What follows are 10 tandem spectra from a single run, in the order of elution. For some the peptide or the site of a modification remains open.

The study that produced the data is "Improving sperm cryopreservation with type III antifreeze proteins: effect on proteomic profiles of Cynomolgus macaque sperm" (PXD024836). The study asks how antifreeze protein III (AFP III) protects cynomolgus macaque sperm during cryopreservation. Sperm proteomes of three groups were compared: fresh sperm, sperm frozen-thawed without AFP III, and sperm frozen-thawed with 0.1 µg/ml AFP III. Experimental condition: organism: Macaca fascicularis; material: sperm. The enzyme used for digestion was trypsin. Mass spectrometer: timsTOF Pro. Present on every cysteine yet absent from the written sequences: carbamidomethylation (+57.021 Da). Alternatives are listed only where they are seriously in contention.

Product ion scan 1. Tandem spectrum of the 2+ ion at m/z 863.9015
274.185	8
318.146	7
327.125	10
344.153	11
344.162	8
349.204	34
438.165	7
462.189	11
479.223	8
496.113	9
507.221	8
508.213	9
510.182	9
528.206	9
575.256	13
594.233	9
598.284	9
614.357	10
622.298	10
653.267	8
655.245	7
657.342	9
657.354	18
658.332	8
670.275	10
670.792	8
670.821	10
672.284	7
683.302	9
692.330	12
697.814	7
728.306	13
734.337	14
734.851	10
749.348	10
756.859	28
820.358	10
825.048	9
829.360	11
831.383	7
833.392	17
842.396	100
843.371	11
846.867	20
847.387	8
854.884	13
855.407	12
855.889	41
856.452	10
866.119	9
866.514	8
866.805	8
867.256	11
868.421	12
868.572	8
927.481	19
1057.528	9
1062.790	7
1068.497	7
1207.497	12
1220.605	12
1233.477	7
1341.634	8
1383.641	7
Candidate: SQQYYSNAQHK(+43.01)TTK
Match confidence: weak, 40%
What each peak is:
274.185	8	?
318.146	7	?
327.125	10	b(3)-NH3
344.153	11	b(3)
344.162	8	?
349.204	34	y(3)
438.165	7	?
462.189	11	?
479.223	8	?
496.113	9	?
507.221	8	?
508.213	9	?
510.182	9	?
528.206	9	?
575.256	13	?
594.233	9	?
598.284	9	?
614.357	10	?
622.298	10	?
653.267	8	?
655.245	7	?
657.342	9	?
657.354	18	y(5)
658.332	8	?
670.275	10	b(5)
670.792	8	?
670.821	10	?
672.284	7	?
683.302	9	?
692.330	12	y(11)++
697.814	7	?
728.306	13	?
734.337	14	?
734.851	10	?
749.348	10	?
756.859	28	?
820.358	10	?
825.048	9	?
829.360	11	?
831.383	7	?
833.392	17	?
842.396	100	?
843.371	11	?
846.867	20	?
847.387	8	?
854.884	13	?
855.407	12	?
855.889	41	?
856.452	10	y(7)
866.119	9	?
866.514	8	?
866.805	8	?
867.256	11	?
868.421	12	?
868.572	8	?
927.481	19	?
1057.528	9	y(9)
1062.790	7	?
1068.497	7	?
1207.497	12	b(10)
1220.605	12	?
1233.477	7	?
1341.634	8	?
1383.641	7	y(11)

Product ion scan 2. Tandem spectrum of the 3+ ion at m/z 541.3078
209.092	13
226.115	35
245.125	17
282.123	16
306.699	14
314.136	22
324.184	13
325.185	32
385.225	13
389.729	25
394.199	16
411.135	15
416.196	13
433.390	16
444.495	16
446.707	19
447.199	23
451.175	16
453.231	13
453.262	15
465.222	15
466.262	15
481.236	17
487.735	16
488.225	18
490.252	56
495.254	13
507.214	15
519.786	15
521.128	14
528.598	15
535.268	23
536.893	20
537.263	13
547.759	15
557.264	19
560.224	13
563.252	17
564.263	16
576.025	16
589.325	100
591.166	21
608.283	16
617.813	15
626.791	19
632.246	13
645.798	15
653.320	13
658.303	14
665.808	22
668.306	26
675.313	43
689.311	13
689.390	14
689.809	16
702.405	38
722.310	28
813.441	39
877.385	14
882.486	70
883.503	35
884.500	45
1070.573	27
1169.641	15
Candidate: unknown

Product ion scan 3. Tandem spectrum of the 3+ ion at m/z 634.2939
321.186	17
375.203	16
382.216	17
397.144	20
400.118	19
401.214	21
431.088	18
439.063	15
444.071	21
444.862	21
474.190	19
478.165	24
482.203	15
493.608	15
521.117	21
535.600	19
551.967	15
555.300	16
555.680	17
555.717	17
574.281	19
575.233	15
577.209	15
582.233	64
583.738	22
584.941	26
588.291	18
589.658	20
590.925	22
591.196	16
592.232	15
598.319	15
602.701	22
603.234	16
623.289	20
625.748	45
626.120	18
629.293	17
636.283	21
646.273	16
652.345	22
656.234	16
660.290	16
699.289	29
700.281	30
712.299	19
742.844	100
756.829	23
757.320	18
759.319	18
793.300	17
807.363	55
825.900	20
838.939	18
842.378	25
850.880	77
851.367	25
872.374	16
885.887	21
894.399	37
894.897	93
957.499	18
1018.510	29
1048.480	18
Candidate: LSSEGGSHEHDINFLMK
Match confidence: strong, 90%
PTMs: none | Elemental formula: C81H125N23O28S | Precursor error: -9.8 ppm | Backbone bonds with an ion: 5 of 16 | Order not shown by the fragments: G5-I12, N13-K17
What each peak is:
321.186	17	?
375.203	16	?
382.216	17	?
397.144	20	?
400.118	19	?
401.214	21	?
431.088	18	?
439.063	15	?
444.071	21	?
444.862	21	?
474.190	19	?
478.165	24	?
482.203	15	?
493.608	15	?
521.117	21	?
535.600	19	?
551.967	15	?
555.300	16	?
555.680	17	?
555.717	17	?
574.281	19	?
575.233	15	?
577.209	15	?
582.233	64	?
583.738	22	?
584.941	26	?
588.291	18	?
589.658	20	?
590.925	22	?
591.196	16	?
592.232	15	?
598.319	15	?
602.701	22	?
603.234	16	?
623.289	20	?
625.748	45	?
626.120	18	?
629.293	17	?
636.283	21	?
646.273	16	?
652.345	22	y(5)
656.234	16	?
660.290	16	?
699.289	29	?
700.281	30	?
712.299	19	?
742.844	100	y(13)++
756.829	23	?
757.320	18	?
759.319	18	?
793.300	17	?
807.363	55	y(14)++
825.900	20	?
838.939	18	?
842.378	25	y(15)-NH3++
850.880	77	y(15)++
851.367	25	?
872.374	16	?
885.887	21	y(16)-NH3++
894.399	37	y(16)++
894.897	93	?
957.499	18	?
1018.510	29	?
1048.480	18	?

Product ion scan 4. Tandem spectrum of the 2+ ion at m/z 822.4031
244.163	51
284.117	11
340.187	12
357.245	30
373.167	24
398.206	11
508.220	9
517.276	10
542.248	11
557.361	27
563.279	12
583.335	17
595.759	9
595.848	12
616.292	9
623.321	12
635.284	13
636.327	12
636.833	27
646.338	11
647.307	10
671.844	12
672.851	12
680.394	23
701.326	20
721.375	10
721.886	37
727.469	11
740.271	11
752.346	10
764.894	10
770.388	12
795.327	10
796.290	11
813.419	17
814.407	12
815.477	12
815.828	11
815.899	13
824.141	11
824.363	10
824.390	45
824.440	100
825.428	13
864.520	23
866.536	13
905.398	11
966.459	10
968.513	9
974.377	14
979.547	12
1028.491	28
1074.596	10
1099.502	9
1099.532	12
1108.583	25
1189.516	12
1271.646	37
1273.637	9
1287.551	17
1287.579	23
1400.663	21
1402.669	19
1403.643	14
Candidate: DSVAYEDHGITVLPK
Match confidence: very strong, 99%
PTMs: none | Elemental formula: C73H114N18O25 | Precursor error: -17.4 ppm | Backbone bonds with an ion: 12 of 14 | Order not shown by the fragments: T11-V12, P14-K15
What each peak is:
244.163	51	y(2)
284.117	11	b(3)-H2O
340.187	12	?
357.245	30	y(3)
373.167	24	b(4)
398.206	11	?
508.220	9	?
517.276	10	?
542.248	11	?
557.361	27	y(5)
563.279	12	?
583.335	17	?
595.759	9	?
595.848	12	?
616.292	9	?
623.321	12	?
635.284	13	b(12)-H2O++
636.327	12	y(11)++
636.833	27	?
646.338	11	?
647.307	10	?
671.844	12	y(12)++
672.851	12	?
680.394	23	?
701.326	20	?
721.375	10	y(13)++
721.886	37	?
727.469	11	y(7)
740.271	11	?
752.346	10	?
764.894	10	y(14)++
770.388	12	?
795.327	10	?
796.290	11	?
813.419	17	?
814.407	12	?
815.477	12	?
815.828	11	?
815.899	13	?
824.141	11	?
824.363	10	?
824.390	45	?
824.440	100	?
825.428	13	?
864.520	23	y(8)
866.536	13	?
905.398	11	?
966.459	10	?
968.513	9	?
974.377	14	b(9)
979.547	12	y(9)
1028.491	28	?
1074.596	10	?
1099.502	9	?
1099.532	12	?
1108.583	25	y(10)
1189.516	12	?
1271.646	37	y(11)
1273.637	9	?
1287.551	17	?
1287.579	23	b(12)
1400.663	21	b(13)
1402.669	19	?
1403.643	14	?

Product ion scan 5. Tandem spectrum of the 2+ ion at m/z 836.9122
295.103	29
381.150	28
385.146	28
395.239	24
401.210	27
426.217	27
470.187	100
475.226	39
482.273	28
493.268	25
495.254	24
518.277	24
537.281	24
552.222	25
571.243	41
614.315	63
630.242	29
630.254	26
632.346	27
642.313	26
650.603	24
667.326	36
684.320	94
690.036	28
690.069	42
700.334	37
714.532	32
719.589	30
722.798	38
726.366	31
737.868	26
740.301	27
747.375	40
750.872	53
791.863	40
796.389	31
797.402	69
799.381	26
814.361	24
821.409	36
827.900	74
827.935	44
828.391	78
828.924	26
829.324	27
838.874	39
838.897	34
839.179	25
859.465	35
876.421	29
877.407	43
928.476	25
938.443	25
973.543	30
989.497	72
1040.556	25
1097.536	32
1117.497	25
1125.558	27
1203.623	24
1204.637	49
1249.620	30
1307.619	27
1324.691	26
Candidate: SSSHATLIENVLMDR
Match confidence: moderate, 70%
What each peak is:
295.103	29	?
381.150	28	b(4)-H2O
385.146	28	?
395.239	24	?
401.210	27	?
426.217	27	?
470.187	100	b(5)
475.226	39	?
482.273	28	?
493.268	25	?
495.254	24	y(8)++
518.277	24	?
537.281	24	?
552.222	25	?
571.243	41	b(6)
614.315	63	?
630.242	29	?
630.254	26	?
632.346	27	?
642.313	26	?
650.603	24	?
667.326	36	?
684.320	94	b(7)
690.036	28	?
690.069	42	?
700.334	37	?
714.532	32	?
719.589	30	?
722.798	38	?
726.366	31	?
737.868	26	?
740.301	27	?
747.375	40	y(6)
750.872	53	?
791.863	40	?
796.389	31	?
797.402	69	b(8)
799.381	26	?
814.361	24	?
821.409	36	?
827.900	74	p-H2O++
827.935	44	?
828.391	78	p-NH3++
828.924	26	?
829.324	27	?
838.874	39	?
838.897	34	?
839.179	25	?
859.465	35	?
876.421	29	y(7)
877.407	43	?
928.476	25	?
938.443	25	?
973.543	30	?
989.497	72	y(8)
1040.556	25	?
1097.536	32	?
1117.497	25	?
1125.558	27	?
1203.623	24	y(10)
1204.637	49	?
1249.620	30	?
1307.619	27	?
1324.691	26	?

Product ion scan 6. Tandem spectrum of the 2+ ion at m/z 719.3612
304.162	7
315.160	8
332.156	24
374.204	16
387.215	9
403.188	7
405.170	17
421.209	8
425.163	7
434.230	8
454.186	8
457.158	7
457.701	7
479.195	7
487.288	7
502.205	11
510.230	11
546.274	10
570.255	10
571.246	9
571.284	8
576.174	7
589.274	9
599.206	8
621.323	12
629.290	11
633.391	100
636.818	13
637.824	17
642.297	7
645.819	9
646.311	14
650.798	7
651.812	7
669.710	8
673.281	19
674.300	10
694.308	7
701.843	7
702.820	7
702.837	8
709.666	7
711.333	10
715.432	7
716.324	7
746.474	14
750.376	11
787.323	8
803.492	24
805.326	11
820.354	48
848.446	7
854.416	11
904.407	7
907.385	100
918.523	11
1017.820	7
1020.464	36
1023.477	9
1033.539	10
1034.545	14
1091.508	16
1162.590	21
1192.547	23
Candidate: FQEDDGIPLYLK
Match confidence: very strong, 99%
PTMs: none | Elemental formula: C67H100N14O21 | Precursor error: -7.6 ppm | Backbone bonds with an ion: 7 of 11 | Order not shown by the fragments: P8-K12
What each peak is:
304.162	7	?
315.160	8	?
332.156	24	?
374.204	16	PLY internal
387.215	9	?
403.188	7	?
405.170	17	b(3)
421.209	8	?
425.163	7	?
434.230	8	?
454.186	8	?
457.158	7	?
457.701	7	?
479.195	7	?
487.288	7	IPLY internal
502.205	11	?
510.230	11	?
546.274	10	?
570.255	10	?
571.246	9	?
571.284	8	?
576.174	7	?
589.274	9	?
599.206	8	?
621.323	12	?
629.290	11	?
633.391	100	y(5)
636.818	13	y(11)-H2O++
637.824	17	?
642.297	7	?
645.819	9	y(11)++
646.311	14	?
650.798	7	?
651.812	7	?
669.710	8	?
673.281	19	?
674.300	10	?
694.308	7	?
701.843	7	?
702.820	7	?
702.837	8	?
709.666	7	?
711.333	10	?
715.432	7	?
716.324	7	?
746.474	14	y(6)
750.376	11	?
787.323	8	b(7)-H2O
803.492	24	y(7)
805.326	11	b(7)
820.354	48	?
848.446	7	?
854.416	11	?
904.407	7	?
907.385	100	?
918.523	11	y(8)
1017.820	7	?
1020.464	36	?
1023.477	9	?
1033.539	10	y(9)
1034.545	14	?
1091.508	16	?
1162.590	21	y(10)
1192.547	23	?

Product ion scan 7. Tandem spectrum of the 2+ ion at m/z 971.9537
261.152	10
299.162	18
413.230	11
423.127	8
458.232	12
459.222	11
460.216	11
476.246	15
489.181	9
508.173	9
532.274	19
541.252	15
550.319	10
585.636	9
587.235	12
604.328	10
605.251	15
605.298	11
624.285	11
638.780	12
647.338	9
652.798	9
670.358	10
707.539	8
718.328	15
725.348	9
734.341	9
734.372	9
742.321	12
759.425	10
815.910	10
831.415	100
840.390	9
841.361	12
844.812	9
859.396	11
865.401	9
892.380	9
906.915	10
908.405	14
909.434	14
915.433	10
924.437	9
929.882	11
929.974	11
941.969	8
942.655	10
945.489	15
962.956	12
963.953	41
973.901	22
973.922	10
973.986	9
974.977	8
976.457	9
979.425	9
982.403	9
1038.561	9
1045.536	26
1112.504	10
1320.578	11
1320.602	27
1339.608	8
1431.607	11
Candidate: QFTVFN(+0.98)CTLPSNASIDK
Match confidence: strong, 85%
PTMs: deamidation on N6 | Elemental formula: C85H131N21O29S | Precursor error: -11.0 ppm | Backbone bonds with an ion: 6 of 16 | Order not shown by the fragments: Q1-V4, N6-C7, T8-L9, N12-K17
What each peak is:
261.152	10	?
299.162	18	?
413.230	11	?
423.127	8	?
458.232	12	b(4)-H2O
459.222	11	b(4)-NH3
460.216	11	?
476.246	15	b(4)
489.181	9	?
508.173	9	?
532.274	19	?
541.252	15	?
550.319	10	?
585.636	9	?
587.235	12	?
604.328	10	?
605.251	15	?
605.298	11	b(5)-H2O
624.285	11	?
638.780	12	?
647.338	9	y(6)
652.798	9	?
670.358	10	?
707.539	8	?
718.328	15	?
725.348	9	y(13)-H2O++
734.341	9	y(13)++
734.372	9	y(7)
742.321	12	?
759.425	10	?
815.910	10	?
831.415	100	y(8)
840.390	9	?
841.361	12	?
844.812	9	?
859.396	11	?
865.401	9	?
892.380	9	?
906.915	10	?
908.405	14	?
909.434	14	?
915.433	10	?
924.437	9	?
929.882	11	?
929.974	11	?
941.969	8	?
942.655	10	?
945.489	15	?
962.956	12	p-H2O++
963.953	41	?
973.901	22	?
973.922	10	?
973.986	9	?
974.977	8	?
976.457	9	?
979.425	9	?
982.403	9	b(8)-NH3
1038.561	9	?
1045.536	26	y(10)
1112.504	10	b(9)
1320.578	11	?
1320.602	27	y(12)
1339.608	8	?
1431.607	11	?

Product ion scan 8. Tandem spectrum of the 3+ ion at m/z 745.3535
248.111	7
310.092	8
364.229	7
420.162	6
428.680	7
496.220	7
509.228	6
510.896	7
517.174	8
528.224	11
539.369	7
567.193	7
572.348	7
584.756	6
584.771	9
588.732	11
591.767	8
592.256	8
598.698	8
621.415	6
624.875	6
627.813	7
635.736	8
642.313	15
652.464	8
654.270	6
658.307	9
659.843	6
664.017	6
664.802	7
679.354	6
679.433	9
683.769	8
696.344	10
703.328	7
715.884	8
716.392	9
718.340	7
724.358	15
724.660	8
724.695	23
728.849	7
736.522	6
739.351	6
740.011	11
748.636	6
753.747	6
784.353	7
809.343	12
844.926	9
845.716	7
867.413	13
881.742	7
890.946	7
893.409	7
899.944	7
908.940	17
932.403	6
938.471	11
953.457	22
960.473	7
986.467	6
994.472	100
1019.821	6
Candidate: no confident match

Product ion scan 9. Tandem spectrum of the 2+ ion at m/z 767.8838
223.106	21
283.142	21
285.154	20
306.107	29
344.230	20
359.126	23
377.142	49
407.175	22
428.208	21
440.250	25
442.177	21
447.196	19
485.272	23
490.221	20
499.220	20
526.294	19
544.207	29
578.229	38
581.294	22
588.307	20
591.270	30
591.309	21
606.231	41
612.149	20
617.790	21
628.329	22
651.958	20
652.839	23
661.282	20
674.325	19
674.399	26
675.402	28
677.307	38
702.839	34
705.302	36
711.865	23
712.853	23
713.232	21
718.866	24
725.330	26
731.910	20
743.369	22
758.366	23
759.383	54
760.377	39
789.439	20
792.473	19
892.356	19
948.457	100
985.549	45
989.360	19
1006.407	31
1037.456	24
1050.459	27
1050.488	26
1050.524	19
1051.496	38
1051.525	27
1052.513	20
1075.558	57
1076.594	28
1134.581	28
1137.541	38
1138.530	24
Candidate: LGLNSTCDDSILVK
Match confidence: moderate, 65%
What each peak is:
223.106	21	?
283.142	21	?
285.154	20	?
306.107	29	?
344.230	20	?
359.126	23	?
377.142	49	?
407.175	22	?
428.208	21	?
440.250	25	?
442.177	21	?
447.196	19	?
485.272	23	b(5)
490.221	20	?
499.220	20	?
526.294	19	?
544.207	29	?
578.229	38	?
581.294	22	?
588.307	20	?
591.270	30	?
591.309	21	?
606.231	41	?
612.149	20	?
617.790	21	y(11)-NH3++
628.329	22	?
651.958	20	?
652.839	23	?
661.282	20	?
674.325	19	y(12)-NH3++
674.399	26	y(6)
675.402	28	?
677.307	38	?
702.839	34	y(13)-NH3++
705.302	36	?
711.865	23	?
712.853	23	?
713.232	21	?
718.866	24	?
725.330	26	?
731.910	20	?
743.369	22	?
758.366	23	?
759.383	54	p-NH3++
760.377	39	?
789.439	20	y(7)
792.473	19	?
892.356	19	?
948.457	100	?
985.549	45	?
989.360	19	?
1006.407	31	?
1037.456	24	?
1050.459	27	?
1050.488	26	?
1050.524	19	y(9)
1051.496	38	?
1051.525	27	?
1052.513	20	?
1075.558	57	?
1076.594	28	?
1134.581	28	?
1137.541	38	y(10)
1138.530	24	?

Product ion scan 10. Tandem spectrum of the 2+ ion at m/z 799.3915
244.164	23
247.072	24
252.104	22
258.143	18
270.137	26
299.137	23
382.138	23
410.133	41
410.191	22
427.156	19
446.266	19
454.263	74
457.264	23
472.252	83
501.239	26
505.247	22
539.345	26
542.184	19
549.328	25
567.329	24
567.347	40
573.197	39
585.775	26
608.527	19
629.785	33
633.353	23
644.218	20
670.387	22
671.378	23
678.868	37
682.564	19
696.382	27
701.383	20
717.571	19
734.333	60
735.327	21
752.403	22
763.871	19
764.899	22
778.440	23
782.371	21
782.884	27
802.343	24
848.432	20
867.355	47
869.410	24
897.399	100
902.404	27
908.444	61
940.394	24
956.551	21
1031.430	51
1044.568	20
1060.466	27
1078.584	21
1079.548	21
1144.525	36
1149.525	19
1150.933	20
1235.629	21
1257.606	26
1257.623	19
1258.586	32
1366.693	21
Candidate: APATLLEEWDPMPK
Match confidence: very strong, 99%
PTMs: none | Elemental formula: C73H112N16O22S | Precursor error: -10.8 ppm | Backbone bonds with an ion: 7 of 13 | Order not shown by the fragments: P2-T4, E8-D10, P11-M12, P13-K14
What each peak is:
244.164	23	y(2)
247.072	24	?
252.104	22	?
258.143	18	?
270.137	26	?
299.137	23	?
382.138	23	?
410.133	41	?
410.191	22	?
427.156	19	?
446.266	19	?
454.263	74	b(5)
457.264	23	TLLE internal
472.252	83	y(4)
501.239	26	?
505.247	22	?
539.345	26	?
542.184	19	?
549.328	25	b(6)-H2O
567.329	24	?
567.347	40	b(6)
573.197	39	?
585.775	26	?
608.527	19	?
629.785	33	?
633.353	23	?
644.218	20	?
670.387	22	?
671.378	23	?
678.868	37	?
682.564	19	?
696.382	27	b(7)
701.383	20	?
717.571	19	?
734.333	60	?
735.327	21	?
752.403	22	?
763.871	19	y(13)++
764.899	22	?
778.440	23	?
782.371	21	?
782.884	27	?
802.343	24	?
848.432	20	?
867.355	47	?
869.410	24	?
897.399	100	?
902.404	27	y(7)
908.444	61	?
940.394	24	?
956.551	21	?
1031.430	51	y(8)
1044.568	20	?
1060.466	27	?
1078.584	21	?
1079.548	21	?
1144.525	36	y(9)
1149.525	19	?
1150.933	20	?
1235.629	21	?
1257.606	26	?
1257.623	19	y(10)
1258.586	32	?
1366.693	21	?